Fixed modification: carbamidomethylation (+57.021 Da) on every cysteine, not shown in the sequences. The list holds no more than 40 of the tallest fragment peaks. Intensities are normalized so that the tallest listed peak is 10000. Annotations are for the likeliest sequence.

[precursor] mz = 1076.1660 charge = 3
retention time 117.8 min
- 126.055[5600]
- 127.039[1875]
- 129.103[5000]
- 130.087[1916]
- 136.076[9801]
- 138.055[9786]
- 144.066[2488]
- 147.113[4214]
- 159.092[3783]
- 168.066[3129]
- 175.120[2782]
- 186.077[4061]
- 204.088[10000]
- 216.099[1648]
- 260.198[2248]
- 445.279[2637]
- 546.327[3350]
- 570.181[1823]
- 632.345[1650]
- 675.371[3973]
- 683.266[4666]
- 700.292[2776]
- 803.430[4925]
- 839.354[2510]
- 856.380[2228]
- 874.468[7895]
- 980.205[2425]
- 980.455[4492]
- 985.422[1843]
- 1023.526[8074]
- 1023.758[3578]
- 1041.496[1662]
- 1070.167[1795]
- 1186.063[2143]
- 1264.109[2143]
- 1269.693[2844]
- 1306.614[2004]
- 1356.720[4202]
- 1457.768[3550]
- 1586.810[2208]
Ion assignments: 147.113 -> y(1) +K | 260.198 -> y(2) +L | 445.279 -> y(4) +GQ | 546.327 -> y(5) +T | 675.371 -> y(6) +E | 803.430 -> y(7) +Q | 874.468 -> y(8) +A | 570.181 -> b(5) | 683.266 -> b(6) +I | 839.354 -> b(8) +GV | 129.103 -> y(1)-H2O | 130.087 -> y(1)-NH3 | 1269.693 -> y(12)-NH3 | 1356.720 -> y(13)-NH3 | 1457.768 -> y(14)-NH3 | 1586.810 -> y(15)-NH3 | 1186.063 -> y(22)-NH3 2+ | 1264.109 -> y(24)-NH3 2+ | 1070.167 -> precursor-H2O 3+ | 216.099 -> int(NT) | 136.076 -> imm. Y
Best match: [-17.0265]-QDNDNIGVEGYNTGYETSNGIKAQETGQLK, 0.90
Elemental formula: C135H208N38O54 | Intensity explained: 50% | Cleavages seen: 10 of 29 | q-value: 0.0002 | From protein: LCP18 (692371, O96052) | Species: Bombyx mori | Observed mass: 3225.476 Da | Residues the ladder does not order: Q1-N5, G7-V8, E9-K22, G27-Q28

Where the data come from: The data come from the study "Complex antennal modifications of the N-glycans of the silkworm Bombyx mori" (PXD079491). Taxonomy: Bombyx mori. The sample: extract: HILIC glycopeptide enrichment, trypsin in-solution digest. Cleaved with trypsin. Acquisition: HCD on Q Exactive HF.